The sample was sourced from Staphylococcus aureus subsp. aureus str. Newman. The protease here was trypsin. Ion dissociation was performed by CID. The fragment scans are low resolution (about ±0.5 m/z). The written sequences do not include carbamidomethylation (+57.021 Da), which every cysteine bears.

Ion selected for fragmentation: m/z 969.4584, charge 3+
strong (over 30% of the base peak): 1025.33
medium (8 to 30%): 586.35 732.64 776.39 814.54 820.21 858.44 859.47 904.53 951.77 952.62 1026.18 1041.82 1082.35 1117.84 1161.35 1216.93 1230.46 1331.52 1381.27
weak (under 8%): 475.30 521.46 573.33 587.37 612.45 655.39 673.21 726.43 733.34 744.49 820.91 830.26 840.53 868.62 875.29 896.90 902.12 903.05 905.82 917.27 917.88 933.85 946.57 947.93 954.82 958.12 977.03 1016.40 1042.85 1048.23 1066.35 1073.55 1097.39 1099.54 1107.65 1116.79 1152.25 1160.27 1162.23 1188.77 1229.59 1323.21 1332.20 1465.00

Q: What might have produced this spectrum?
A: GVEYHSANPPLYDSSTFHQTSLGGDVK (0.99)

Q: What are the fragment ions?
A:
mz,ion
475.30,y5
776.39,y8
904.53,y9
1188.77,y11
732.64,y14(2+)
1025.33,y19(2+)
1082.35,y20(2+)
1117.84,y21(2+)
1161.35,y22(2+)
1229.59,y23(2+)
820.21,y23(3+)
586.35,b5
744.49,b7
858.44,b8
1116.79,b20(2+)
1160.27,b21(2+)
1216.93,b22(2+)
1331.52,b25(2+)
655.39,b6-H2O
726.43,b7-H2O
587.37,b5 M+1
859.47,b8 M+1

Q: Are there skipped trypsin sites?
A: Missed sites: 0.

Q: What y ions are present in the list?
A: y5, y8, y9, y11, y14, y19, y20, y21, y22 and y23.

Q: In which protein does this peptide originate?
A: cysteine-S-conjugate beta-lyase (NWMN_0350, A0A0H3K6W7), residues 16 to 42.

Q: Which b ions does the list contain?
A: b5, b7, b8, b20, b21, b22 and b25.